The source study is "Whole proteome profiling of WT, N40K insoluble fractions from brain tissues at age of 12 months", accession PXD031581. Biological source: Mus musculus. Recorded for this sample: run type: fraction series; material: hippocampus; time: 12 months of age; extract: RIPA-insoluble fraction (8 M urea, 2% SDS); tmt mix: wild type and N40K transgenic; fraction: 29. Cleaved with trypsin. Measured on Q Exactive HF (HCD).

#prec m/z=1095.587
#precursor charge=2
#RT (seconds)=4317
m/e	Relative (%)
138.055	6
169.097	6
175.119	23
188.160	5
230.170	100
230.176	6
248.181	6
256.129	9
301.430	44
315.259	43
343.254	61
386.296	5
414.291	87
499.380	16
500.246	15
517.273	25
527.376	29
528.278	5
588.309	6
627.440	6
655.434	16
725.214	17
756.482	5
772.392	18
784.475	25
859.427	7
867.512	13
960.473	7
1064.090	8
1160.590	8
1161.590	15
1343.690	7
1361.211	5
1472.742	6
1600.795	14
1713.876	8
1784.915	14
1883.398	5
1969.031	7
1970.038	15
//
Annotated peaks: 175.119 y1 +R; 517.273 y5; 588.309 y6 +A; 772.392 y8 +PS; 859.427 y9 +S; 960.473 y10 +T; 1160.590 y12 +SL; 343.254 b1 +(+229.16)-L; 414.291 b2 +A; 527.376 b3 +I; 655.434 b4 +Q; 784.475 b5 +E; 500.246 y5-NH3; 528.278 y11-H2O 2+; 867.512 b6-CH4SO; 315.259 a1; 386.296 a2; 499.380 a3; 627.440 a4; 756.482 a5; 169.097 int AP; 256.129 int PSA; 230.170 intact tag
Best match: (+229.16)-LAIQEM(+15.99)VSLTSPSAPASSR (very high, 99%)
Modified residues: a TMT 6/10/11-plex tag on the N-terminus and oxidation on M6
Chemical formula: C90[13C]4H161N24[15N]O32S
Theoretical neutral mass: 2189.1565 Da
Explained intensity: 74%
Cleavages seen: 12 of 18
Protein's organism: Mus musculus
Measured neutral mass: 2189.159 Da
Order not shown by the fragments: M6-V7, S8-L9, P12-S13, P15-S18